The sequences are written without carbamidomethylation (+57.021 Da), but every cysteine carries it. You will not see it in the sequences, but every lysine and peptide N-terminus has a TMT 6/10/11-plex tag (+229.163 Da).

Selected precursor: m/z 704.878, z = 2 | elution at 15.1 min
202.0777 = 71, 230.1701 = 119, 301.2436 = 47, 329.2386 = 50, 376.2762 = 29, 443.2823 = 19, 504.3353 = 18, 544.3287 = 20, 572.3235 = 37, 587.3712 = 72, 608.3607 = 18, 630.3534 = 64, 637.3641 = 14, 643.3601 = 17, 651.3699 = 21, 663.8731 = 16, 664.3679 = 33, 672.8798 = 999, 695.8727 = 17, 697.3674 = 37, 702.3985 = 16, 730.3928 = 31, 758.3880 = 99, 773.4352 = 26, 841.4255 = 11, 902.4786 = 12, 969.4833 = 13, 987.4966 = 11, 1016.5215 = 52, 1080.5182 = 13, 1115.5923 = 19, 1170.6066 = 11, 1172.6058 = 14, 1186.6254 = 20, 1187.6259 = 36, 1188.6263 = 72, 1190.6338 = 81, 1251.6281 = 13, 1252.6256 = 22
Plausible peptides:
* VNEADM(ox)QK (confidence 99%)
Modified residues: oxidation on M6 | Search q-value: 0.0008 | Protein match: Insulinase family protein (EU348_21315, A0A411DTD9) | Protein positions: 957-964
Assigned peaks:
230.17	whole tag
301.24	a1
329.24	b1
376.28	y1
443.28	b2
504.34	y2
544.33	a3
572.32	b3
587.37	y3-CH4SO
643.36	b4
651.37	y3
672.88	parent-CH4SO^2
695.87	parent-H2O^2
702.40	y4-CH4SO
730.39	a5
758.39	b5
773.44	y5-CH4SO
841.43	b6-CH4SO
902.48	y6-CH4SO
969.48	b7-CH4SO
1016.52	y7-CH4SO
1080.52	y7

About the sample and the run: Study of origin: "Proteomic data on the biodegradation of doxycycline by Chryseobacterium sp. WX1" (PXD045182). The origin of the sample is Chryseobacterium sp. P567. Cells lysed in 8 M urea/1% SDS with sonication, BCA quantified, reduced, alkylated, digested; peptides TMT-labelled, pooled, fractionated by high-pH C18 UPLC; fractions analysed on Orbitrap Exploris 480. Conditions of this sample: strain: WX1; material: cells; time: 24 h; medium: doxycycline degradation medium. Proteolysis: trypsin. Data were collected with HCD fragmentation on Orbitrap Exploris 480.